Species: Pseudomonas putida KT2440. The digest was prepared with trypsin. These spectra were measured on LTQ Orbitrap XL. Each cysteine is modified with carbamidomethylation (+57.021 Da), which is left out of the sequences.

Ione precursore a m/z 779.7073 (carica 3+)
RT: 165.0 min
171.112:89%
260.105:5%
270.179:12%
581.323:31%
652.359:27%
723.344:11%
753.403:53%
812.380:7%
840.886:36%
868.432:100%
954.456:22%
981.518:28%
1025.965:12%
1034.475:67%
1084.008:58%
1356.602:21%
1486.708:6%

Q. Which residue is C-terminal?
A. Lysine (K).

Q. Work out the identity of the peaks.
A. 581.323 -> y4, 652.359 -> y5 +A, 753.403 -> y6 +T, 868.432 -> y7 +D, 981.518 -> y8 +I, 1486.708 -> y12, 812.380 -> y13++ +H, 840.886 -> y14++ +G, 954.456 -> y16++ +NI, 1034.475 -> y17++ +C, 1084.008 -> y18++ +V, 171.112 -> b2 +AV, 270.179 -> b3 +V, 1356.602 -> b12, 1025.965 -> y17-NH3++, 260.105 -> internal VC

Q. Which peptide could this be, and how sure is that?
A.
  AVVCNIGHFDNEIDTAFMRK: confident